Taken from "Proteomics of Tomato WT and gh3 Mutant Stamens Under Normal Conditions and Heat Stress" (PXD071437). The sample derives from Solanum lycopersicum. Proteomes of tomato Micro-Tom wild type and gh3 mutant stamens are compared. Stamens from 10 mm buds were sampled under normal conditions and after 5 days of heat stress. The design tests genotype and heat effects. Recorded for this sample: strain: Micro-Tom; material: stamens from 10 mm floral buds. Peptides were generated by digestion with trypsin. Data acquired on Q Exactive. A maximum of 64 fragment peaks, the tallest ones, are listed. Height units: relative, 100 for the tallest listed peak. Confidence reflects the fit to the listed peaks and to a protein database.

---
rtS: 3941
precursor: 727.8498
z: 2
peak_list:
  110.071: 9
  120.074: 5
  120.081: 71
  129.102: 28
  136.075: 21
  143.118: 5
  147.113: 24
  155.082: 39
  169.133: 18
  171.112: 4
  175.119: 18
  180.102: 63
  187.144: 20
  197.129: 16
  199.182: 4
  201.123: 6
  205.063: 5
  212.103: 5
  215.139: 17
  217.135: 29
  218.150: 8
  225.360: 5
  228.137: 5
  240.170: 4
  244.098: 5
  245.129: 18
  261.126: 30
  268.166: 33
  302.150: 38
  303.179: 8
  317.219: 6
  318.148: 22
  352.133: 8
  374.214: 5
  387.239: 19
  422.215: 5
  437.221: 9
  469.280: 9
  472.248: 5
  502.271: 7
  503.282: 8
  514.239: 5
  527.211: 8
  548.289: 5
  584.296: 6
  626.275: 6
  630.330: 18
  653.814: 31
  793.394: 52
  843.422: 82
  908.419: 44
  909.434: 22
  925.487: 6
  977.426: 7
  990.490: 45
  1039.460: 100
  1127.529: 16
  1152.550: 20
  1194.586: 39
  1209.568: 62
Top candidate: LM[+15.9949]GFFPNEGEVAK
P(correct): 0.95
Modifications: oxidation on M2; Elemental formula: C66H99N15O20S; Calculated mass: 1453.6912 Da; Cleavages seen: 8 of 12; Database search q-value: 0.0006; From protein: NADH-ubiquinone oxidoreductase 21kDa subunit N-terminal domain-containing protein (LOC101260659, A0A3Q7HFV9); Protein positions: 85-97; Residues whose order the peaks leave open: L1-M2, P6-E8, G9-E10
Ion assignments: imm. F 120.081, y1-H2O 129.102, y1 147.113, b2-CH4SO 197.129, y2-NH3 201.123, y2 218.150, b2 261.126, y3 317.219, b3 318.148, int M[+15.9949]GF 352.133, y8++ 422.215, y5 503.282, int PNEGE 527.211, b5-CH4SO 548.289, int PNEGEV 626.275, y8 843.422, y9 990.490, y11 1194.586
Probable second peptide in the scan: FPGIMDYQQAGAR, charge 2, m/z 727.35; its peaks: y1 175.119, b2 245.129, b3 302.150, y3 303.179, y4 374.214, y5 502.271, y6 630.330, y7 793.394, y8 908.419, y9 1039.460, y10 1152.550, y11 1209.568